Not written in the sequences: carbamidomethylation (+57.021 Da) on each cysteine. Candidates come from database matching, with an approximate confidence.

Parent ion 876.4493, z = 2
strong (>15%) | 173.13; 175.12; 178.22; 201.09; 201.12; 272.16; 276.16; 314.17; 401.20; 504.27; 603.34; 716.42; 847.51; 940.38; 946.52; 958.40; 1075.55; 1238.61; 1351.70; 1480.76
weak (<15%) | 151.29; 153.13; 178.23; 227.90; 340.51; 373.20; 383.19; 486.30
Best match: SIAEIYETELVDIEK
Match confidence: secure
PTMs: none
Formula: C78H126N16O29
Calculated monoisotopic mass: 1750.8877 Da
Mass error: -2.1 ppm
Intensity explained: 75%
Backbone bonds with an ion: 10 of 14
Taxon: Homo sapiens
Neutral mass: 1750.884 Da
Peptide ends: one end was not made by the enzyme
Order taken from the database: S1-I2, T8-E9, D12-I13, E14-K15
Interpreted peaks: 173.13 (a2) | 201.09 (AE internal) | 201.12 (b2) | 272.16 (b3) | 276.16 (y2) | 314.17 (IAE internal) | 383.19 (b4-18) | 401.20 (b4) | 504.27 (y4) | 603.34 (y5) | 716.42 (y6) | 946.52 (y8) | 1075.55 (y9) | 1238.61 (y10) | 1351.70 (y11) | 1480.76 (y12)

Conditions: Source species: Homo sapiens. Proteins were proteolysed with trypsin. The mass spectrometer used for acquisition was Orbitrap Fusion Lumos.